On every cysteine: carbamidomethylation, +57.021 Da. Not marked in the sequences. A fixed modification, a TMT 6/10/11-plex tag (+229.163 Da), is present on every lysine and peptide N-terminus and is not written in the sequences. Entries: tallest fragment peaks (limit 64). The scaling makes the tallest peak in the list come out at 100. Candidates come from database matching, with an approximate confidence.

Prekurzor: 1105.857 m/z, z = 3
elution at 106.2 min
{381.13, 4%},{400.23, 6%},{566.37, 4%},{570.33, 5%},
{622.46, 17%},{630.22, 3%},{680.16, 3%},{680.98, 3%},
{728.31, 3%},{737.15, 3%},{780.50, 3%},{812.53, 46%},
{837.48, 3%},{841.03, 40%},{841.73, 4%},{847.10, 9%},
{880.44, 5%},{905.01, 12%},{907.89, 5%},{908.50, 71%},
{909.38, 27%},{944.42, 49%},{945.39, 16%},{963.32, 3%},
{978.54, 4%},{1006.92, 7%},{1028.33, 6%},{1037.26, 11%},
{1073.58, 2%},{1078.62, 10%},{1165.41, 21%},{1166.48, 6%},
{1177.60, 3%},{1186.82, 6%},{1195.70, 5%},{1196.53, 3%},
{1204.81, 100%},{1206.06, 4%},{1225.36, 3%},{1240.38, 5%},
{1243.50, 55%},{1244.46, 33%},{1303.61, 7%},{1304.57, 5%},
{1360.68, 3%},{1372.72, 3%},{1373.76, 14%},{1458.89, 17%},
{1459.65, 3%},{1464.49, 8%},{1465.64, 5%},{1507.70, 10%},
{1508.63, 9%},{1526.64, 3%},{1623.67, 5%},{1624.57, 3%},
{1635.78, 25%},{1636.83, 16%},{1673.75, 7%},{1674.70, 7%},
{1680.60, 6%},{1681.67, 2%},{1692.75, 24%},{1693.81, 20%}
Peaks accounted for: 630.22 (y6); 944.42 (y10); 1243.50 (y13 +P[Oxidation]GE); 622.46 (y13^2); 1526.64 (y16 +PGE); 1623.67 (y17 +P); 812.53 (y17^2); 1680.60 (y18 +G); 841.03 (y18^2); 905.01 (y19^2 +Q); 978.54 (y20^2 +F); 1006.92 (y21^2 +G); 1204.81 (y25^2); 1373.76 (y29^2); 1458.89 (y31^2 +P[Oxidation]G); 400.23 (b2 +GL); 570.33 (b4 +P[Oxidation]G); 780.50 (b6 +PP[Oxidation]); 837.48 (b7 +G); 908.50 (b8 +A); 1078.62 (b10 +P[Oxidation]G); 1303.61 (b12 +PQ); 1360.68 (b13 +G); 1507.70 (b14 +F); 1635.78 (b15 +Q); 1692.75 (b16 +G); 847.10 (b16^2); 1037.26 (b20^2); 1177.60 (b23-H2O^2); 880.44 (a8); 909.38 (b8+i); 945.39 (y10+i); 1244.46 (y13+i); 1304.57 (b12+i); 1508.63 (b14+i); 1624.57 (y17+i); 1636.83 (b15+i); 1681.67 (y18+i); 1693.81 (b16+i)
Hits:
1. GLP[Oxidation]GPP[Oxidation]GAP[Oxidation]GPQGFQGPPGEP[Oxidation]GEP[Oxidation]GGSGP[Oxidation]MGPR (55%)
2. GLP[Oxidation]GP[Oxidation]PGAP[Oxidation]GPQGFQGPPGEP[Oxidation]GEP[Oxidation]GGSGPM[Oxidation]GPR (10%)
3. something unlisted (35%)
Same sequence; the site is what is uncertain.

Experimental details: Sample: Mus musculus. The study tests whether alternative complement pathway factor B (Cfb) is needed for sub-RPE deposit formation in Efemp1 R345W knock-in mice, a model with features of age-related macular degeneration. Eye proteomes from aged mice of different genotypes were compared by TMT11 multiplexed quantitative proteomics. All runs are fractions of one pooled labelled sample. Cleaved with trypsin. Spectra were acquired by CID fragmentation; the instrument was Orbitrap Fusion Lumos. MS2 resolution: low (0.5 m/z tolerance).